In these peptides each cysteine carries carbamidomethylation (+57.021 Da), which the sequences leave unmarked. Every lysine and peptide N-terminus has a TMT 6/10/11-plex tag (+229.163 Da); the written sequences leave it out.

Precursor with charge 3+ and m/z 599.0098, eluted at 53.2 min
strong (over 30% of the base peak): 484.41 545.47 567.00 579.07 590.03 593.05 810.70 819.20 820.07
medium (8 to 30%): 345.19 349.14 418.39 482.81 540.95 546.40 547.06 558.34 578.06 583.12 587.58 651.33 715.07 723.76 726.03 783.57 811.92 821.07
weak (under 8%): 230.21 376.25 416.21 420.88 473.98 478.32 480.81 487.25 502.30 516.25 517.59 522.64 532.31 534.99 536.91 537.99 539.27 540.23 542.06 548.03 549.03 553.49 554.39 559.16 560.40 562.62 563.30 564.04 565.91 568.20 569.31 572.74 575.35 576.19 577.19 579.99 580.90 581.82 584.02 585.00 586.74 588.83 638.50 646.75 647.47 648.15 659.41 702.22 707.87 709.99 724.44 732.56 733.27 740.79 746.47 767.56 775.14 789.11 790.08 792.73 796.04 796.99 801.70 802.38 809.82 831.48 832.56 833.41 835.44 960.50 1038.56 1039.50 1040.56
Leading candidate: DKEEKESSR, high, 99%
Modified residues: only the fixed ones; Chemical formula: C67[13C]12H134N17[15N]3O26; Matched intensity: 29%; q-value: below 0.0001; Residues whose order the peaks leave open: none
Peak assignments:
b1: 345.19
y3: 349.14
y5++: 418.39
y4: 478.32
y6++: 482.81
y8+++: 484.41
y7++: 547.06
precursor-H2O+++: 593.05
b6-H2O++: 715.07
b6++: 723.76
y8++: 726.03
b8++: 810.70
b3: 831.48
b3 isotope: 832.56
y5: 835.44
b4: 960.50

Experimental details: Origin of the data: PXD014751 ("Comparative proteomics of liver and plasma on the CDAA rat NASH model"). The sample comes from Rattus norvegicus. Sample details: strain: Han Wistar (RjHan:WI); time: 12 weeks on diet; diet: CDAA and CSAA animals mixed in one TMT plex. The proteins had been digested by trypsin. The instrument was Orbitrap Fusion Lumos, and the fragmentation method was CID. Expect fragment mass errors of up to 0.5 m/z.